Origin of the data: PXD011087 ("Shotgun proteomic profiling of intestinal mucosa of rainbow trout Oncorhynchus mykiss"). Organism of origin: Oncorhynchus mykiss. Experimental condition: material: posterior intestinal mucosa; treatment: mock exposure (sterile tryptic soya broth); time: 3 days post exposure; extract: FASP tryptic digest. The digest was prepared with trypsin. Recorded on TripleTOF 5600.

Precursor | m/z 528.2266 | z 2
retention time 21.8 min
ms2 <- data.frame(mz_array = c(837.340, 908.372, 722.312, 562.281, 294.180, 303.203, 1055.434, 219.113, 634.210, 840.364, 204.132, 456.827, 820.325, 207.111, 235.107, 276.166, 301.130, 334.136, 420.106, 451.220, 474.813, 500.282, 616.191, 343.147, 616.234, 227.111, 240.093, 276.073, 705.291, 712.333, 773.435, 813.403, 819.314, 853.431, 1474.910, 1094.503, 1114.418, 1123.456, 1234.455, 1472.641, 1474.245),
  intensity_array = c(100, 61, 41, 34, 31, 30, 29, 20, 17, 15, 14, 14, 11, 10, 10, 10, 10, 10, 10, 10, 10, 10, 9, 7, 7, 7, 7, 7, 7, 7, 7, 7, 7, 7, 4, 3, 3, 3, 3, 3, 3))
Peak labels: 204.13 is y2+, 303.20 is y3+, 562.28 is y6+, 722.31 is y7+, 837.34 is y8+, 908.37 is y9+, 219.11 is b2+, 334.14 is b3+, 705.29 is y7-NH3+, 819.31 is y8-H2O+, 820.33 is y8-NH3+
Likeliest peptide: FADC[+57.0215]GSDVGK (99%)
Mass error: -0.3 ppm
Protein's organism: Oncorhynchus mykiss
Precursor neutral mass: 1054.439 Da
Residues whose order the peaks leave open: G5-D7, G9-K10